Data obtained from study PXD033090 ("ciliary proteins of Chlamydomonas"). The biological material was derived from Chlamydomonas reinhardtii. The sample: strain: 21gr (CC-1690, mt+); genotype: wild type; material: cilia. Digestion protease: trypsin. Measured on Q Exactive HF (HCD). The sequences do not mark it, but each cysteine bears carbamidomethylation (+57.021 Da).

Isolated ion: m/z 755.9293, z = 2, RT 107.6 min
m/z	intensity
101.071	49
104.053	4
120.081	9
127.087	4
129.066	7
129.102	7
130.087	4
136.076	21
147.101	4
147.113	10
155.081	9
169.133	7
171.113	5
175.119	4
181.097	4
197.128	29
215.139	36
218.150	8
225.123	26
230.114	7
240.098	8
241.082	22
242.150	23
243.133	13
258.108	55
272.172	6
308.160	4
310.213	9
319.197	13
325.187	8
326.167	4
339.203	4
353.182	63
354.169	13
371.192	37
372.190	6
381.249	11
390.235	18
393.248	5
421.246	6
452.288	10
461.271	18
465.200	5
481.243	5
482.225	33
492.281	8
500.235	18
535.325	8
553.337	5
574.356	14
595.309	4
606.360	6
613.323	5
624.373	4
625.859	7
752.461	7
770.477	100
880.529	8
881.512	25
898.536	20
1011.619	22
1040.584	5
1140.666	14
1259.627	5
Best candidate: ELQELQPVLAATAK
Est. probability: 0.99
Modifications: none
Mass error: +2.5 ppm
Explained intensity: 82%
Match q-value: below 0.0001
Order not shown by the fragments: E1-L2, P7-V8
Fragment ions: 770.48 (y8) | 353.18 (b3-H2O) | 258.11 (QE internal) | 101.07 (Q immonium) | 371.19 (b3) | 215.14 (a2) | 482.23 (b4-H2O) | 197.13 (PV internal) | 225.12 (b2-H2O) | 881.51 (y9-NH3) | 242.15 (LQ internal) | 1011.62 (y10) | 898.54 (y9) | 500.24 (b4) | 390.24 (y4) | 461.27 (y5) | 574.36 (y6) | 1140.67 (y11) | 319.20 (y3) | 243.13 (b2) | 354.17 (b3-NH3) | 381.25 (PVLA internal) | 147.11 (y1) | 452.29 (PVLAA internal) | 310.21 (PVL internal) | 325.19 (QPV internal) | 240.10 (QE-H2O internal) | 880.53 (y9-H2O) | 218.15 (y2) | 625.86 (y12-H2O 2+) | 169.13 (PV-CO internal) | 129.10 (y1-H2O) | 230.11 (QE-CO internal) | 752.46 (y8-H2O) | 613.32 (b5) | 553.34 (PVLAAT internal) | 339.20 (LQP internal) | 595.31 (b5-H2O) | 130.09 (y1-NH3)